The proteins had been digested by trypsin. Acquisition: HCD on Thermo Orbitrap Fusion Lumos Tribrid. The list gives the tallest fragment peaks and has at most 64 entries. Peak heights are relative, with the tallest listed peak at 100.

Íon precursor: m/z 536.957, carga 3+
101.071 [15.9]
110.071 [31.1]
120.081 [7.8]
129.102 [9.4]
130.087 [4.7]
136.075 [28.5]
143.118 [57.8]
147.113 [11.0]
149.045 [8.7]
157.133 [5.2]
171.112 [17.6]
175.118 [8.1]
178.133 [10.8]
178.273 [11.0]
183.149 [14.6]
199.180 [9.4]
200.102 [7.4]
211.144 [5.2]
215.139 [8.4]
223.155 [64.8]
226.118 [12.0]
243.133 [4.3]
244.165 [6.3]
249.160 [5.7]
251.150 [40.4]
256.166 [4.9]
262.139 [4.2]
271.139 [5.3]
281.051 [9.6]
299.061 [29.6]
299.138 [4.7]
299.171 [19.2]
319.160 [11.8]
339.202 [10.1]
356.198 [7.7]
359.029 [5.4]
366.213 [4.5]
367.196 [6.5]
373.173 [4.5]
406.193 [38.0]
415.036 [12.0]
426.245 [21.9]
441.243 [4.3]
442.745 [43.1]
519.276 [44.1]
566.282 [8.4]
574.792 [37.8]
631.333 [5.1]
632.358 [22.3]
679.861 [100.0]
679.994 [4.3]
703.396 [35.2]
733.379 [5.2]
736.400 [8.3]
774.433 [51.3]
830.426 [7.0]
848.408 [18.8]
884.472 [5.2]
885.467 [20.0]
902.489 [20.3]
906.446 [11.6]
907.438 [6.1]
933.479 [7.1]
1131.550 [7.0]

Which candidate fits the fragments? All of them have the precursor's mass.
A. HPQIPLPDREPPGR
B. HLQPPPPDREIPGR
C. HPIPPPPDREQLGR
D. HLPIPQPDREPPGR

Chosen: D (HLPIPQPDREPPGR).

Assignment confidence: confident
Identified fragments: 101.071 [immonium Q], 110.071 [immonium H], 175.118 [y1], 223.155 [a2], 251.150 [b2], 339.202 [IPQ internal], 356.198 [y6++], 426.245 [y4], 519.276 [b9-NH3++], 566.282 [y10-NH3++], 574.792 [y10++], 631.333 [y11++], 679.861 [y12++], 736.400 [y13++], 906.446 [y8-NH3], 1131.550 [y10-NH3]